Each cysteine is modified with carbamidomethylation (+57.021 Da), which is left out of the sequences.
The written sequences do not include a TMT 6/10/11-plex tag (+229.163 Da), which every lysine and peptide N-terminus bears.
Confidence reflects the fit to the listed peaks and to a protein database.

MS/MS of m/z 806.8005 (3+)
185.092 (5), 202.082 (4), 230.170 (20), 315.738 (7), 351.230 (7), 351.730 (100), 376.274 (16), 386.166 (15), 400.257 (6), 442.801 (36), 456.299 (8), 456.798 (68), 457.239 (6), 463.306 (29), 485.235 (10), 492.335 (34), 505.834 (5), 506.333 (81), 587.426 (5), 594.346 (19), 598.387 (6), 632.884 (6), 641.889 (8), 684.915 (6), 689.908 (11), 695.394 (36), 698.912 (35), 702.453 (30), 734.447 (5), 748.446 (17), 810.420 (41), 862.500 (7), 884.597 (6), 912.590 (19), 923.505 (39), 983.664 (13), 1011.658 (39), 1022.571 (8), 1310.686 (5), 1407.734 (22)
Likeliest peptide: KDPLVPSSNVLDTMSK
ID confidence: 99%
Calculated monoisotopic mass: 2417.3808 Da; Explained intensity: 86%; Residues whose order the peaks leave open: none
Fragment ions: 351.730 is b2++ | 506.333 is b5++ | 456.798 is b4++ | 810.420 is y5+ | 1011.658 is b5+ | 923.505 is y6+ | 695.394 is y4+ | 698.912 is b9++ | 702.453 is b2+ | 463.306 is y2+ | 1407.734 is y11+ | 230.170 is intact tag | 594.346 is y3+ | 912.590 is b4+ | 748.446 is b10++ | 376.274 is y1+ | 386.166 is int PSSN | 983.664 is a5+ | 689.908 is b9-H2O++ | 485.235 is int PSSNV | 641.889 is b8++ | 1022.571 is y7+ | 862.500 is b12++ | 632.884 is b8-H2O++ | 884.597 is a4+ | 400.257 is b3++ | 1310.686 is y10+ | 587.426 is b1+ | 185.092 is int PS | 202.082 is int SN

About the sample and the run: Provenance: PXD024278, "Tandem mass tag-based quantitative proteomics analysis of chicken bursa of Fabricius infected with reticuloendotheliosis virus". Species of origin: Gallus gallus. Experimental condition: strain: specific-pathogen-free chicken; material: bursa of Fabricius; fraction: 8. Digestion was done with trypsin. Acquisition: HCD on Q Exactive Plus.